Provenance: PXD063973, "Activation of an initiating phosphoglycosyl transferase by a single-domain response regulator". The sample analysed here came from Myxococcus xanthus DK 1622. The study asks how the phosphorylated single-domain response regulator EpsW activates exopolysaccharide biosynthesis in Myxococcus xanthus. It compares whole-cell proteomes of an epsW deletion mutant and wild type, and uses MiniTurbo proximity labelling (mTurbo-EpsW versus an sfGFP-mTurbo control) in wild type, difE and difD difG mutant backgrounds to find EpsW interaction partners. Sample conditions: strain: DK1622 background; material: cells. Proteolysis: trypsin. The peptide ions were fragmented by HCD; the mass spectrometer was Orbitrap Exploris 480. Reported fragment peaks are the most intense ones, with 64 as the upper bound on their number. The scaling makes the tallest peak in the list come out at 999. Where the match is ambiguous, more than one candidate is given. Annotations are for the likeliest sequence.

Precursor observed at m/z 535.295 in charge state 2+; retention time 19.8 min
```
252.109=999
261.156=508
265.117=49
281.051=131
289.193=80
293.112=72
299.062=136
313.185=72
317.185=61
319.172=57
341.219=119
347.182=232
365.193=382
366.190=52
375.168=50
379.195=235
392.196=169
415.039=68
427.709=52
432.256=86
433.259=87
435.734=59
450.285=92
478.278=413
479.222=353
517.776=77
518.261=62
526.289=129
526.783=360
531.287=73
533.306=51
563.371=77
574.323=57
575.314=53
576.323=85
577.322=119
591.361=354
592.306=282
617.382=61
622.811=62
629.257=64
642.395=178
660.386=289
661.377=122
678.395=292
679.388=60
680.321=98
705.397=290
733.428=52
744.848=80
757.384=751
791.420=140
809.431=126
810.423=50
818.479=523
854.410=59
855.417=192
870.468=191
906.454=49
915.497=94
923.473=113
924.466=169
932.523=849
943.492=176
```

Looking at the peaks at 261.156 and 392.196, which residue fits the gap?
The gap comes to 131.040. The residue that fits is methionine (M), residue mass 131.040.

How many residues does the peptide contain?
The peptide is 9 residues long.

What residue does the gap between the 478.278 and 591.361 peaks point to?
Observed difference: 113.083. Matching residue: leucine or isoleucine (L/I). Residue mass: 113.084.

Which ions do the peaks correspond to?
y_2 = 261.16; y_3 = 392.20; y_5 = 592.31; y_6 = 705.40; y_7 = 818.48; y_8 = 932.52; b_2 = 252.11; b_3 = 365.19; b_4 = 478.28; b_5 = 591.36; b_6 = 678.40; b_7 = 809.43; b_8 = 923.47; y_3-NH3 = 375.17; y_8-NH3 = 915.50; b_3-H2O = 347.18; b_6-H2O = 660.39; b_7-H2O = 791.42; b_8-NH3 = 906.45; a_4 = 450.29; prec-H2O^2 = 526.29; prec-NH3^2 = 526.78; internal NLL = 341.22

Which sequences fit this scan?
HNLLLSMNK (confidence 99%)

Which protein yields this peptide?
NADH-quinone oxidoreductase subunit B (nuoB, Q1D8S3), residues 179 to 187.

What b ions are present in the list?
b2, b3, b4, b5, b6, b7 and b8.

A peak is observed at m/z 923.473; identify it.
Ion b_8 is the peak at m/z 923.473: the first 8 residues (HNLLLSMN), charge 1+.